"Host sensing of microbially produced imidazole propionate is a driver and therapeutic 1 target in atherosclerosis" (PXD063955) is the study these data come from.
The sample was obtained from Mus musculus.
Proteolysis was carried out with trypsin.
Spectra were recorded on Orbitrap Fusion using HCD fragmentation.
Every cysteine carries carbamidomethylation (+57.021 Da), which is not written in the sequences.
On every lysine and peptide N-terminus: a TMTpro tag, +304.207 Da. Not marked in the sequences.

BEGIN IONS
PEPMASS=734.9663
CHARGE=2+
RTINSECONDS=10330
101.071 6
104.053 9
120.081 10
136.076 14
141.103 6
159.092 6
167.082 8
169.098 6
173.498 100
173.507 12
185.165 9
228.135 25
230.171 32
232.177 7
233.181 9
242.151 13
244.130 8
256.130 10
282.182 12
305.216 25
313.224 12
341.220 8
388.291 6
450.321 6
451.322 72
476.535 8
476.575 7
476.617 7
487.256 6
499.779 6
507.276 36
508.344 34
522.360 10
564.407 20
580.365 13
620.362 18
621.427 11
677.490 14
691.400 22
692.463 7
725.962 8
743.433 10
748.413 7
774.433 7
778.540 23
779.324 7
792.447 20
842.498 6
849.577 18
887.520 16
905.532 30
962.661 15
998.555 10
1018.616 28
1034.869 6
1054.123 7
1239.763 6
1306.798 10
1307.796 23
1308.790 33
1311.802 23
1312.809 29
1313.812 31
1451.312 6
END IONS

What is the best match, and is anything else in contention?
SDIATLLK
Estimated probability: 99%
Not ruled out: nothing close

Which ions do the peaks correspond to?
451.322 y1, 507.276 b2, 905.532 b6, 1018.616 b7, 305.216 intact tag, 778.540 y4, 691.400 b4, 564.407 y2, 792.447 b5, 849.577 y5, 620.362 b3, 887.520 b6-H2O, 962.661 y6, 677.490 y3, 725.962 parent-H2O²⁺, 774.433 b5-H2O

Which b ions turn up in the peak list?
b2, b3, b4, b5, b6 and b7.